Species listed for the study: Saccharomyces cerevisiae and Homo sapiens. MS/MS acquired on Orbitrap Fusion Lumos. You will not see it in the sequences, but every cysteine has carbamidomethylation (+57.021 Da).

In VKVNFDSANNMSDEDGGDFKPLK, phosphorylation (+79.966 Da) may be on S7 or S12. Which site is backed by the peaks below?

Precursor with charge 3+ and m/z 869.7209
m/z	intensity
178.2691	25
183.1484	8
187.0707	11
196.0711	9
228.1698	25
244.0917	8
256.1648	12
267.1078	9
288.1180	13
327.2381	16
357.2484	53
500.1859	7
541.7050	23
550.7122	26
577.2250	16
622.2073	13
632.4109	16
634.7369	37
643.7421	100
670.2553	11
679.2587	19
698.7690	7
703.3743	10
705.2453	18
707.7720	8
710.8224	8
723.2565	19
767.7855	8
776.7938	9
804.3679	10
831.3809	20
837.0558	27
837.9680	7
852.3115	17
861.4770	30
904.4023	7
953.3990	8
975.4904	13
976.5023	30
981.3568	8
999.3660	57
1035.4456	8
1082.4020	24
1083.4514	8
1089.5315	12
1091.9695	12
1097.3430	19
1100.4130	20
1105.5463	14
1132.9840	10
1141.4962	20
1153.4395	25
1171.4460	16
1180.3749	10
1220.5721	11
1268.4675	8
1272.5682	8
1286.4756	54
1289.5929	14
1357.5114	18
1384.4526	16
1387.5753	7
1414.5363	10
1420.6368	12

S12, not S7, is consistent with b9 at 975.4904 and b10 at 1089.5315. So it is S12: VKVNFDSANNMS(ph)DEDGGDFKPLK.

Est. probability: 99%
Labelled peaks: 357.2484 is y3, 976.5023 is y9, 837.0558 is prec-98^3+, 228.1698 is b2, 1141.4962 is y21-98^2+, 632.4109 is y5, 327.2381 is b3, 1289.5929 is b12-98, 1105.5463 is y10, 975.4904 is b9, 1089.5315 is b10, 1420.6368 is y13-98, 1091.9695 is y20-98^2+, 1220.5721 is b11, 703.3743 is b6, 710.8224 is y13-98^2+, 1387.5753 is b12